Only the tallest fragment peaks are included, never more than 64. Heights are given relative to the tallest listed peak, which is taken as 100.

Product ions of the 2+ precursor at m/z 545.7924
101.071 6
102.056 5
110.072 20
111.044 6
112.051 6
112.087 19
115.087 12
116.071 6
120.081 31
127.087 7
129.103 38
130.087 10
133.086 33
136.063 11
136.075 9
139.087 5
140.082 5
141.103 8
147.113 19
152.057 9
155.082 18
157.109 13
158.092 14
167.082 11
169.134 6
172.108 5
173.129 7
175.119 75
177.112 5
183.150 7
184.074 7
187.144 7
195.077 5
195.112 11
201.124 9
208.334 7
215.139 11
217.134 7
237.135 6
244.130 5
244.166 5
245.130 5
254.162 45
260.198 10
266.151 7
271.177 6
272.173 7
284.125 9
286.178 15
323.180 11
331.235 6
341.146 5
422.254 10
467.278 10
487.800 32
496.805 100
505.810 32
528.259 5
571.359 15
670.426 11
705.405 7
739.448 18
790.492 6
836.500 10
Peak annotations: 112.087 is immonium R-NH3 | 157.109 is y1-H2O | 158.092 is y1-NH3 | 175.119 is y1 | 237.135 is b2-NH3 | 254.162 is b2 | 271.177 is y2-NH3 | 286.178 is y5^2+ | 323.180 is b3-H3PO4 | 422.254 is b4-H3PO4 | 496.805 is p-H3PO4^2+ | 571.359 is y5 | 670.426 is y6 | 705.405 is b7-H3PO4 | 739.448 is y7-H3PO4 | 836.500 is y8-H3PO4
Best candidate: RPS(ph)VPVSIR [secure]
Mass error: +0.6 ppm; Protein: Uncharacterized protein (NCU02089, Q7SCQ7); Protein's organism: Neurospora crassa; Precursor neutral mass: 1089.570 Da

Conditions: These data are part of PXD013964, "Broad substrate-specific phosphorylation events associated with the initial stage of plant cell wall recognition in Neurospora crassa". Taxon: Neurospora crassa. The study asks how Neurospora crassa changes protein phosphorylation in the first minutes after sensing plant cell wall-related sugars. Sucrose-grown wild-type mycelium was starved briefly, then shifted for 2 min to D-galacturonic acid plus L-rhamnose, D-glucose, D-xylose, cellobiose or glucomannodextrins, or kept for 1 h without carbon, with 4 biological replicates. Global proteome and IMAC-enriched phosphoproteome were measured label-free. Proteins were digested with trypsin. Instrument = Q Exactive.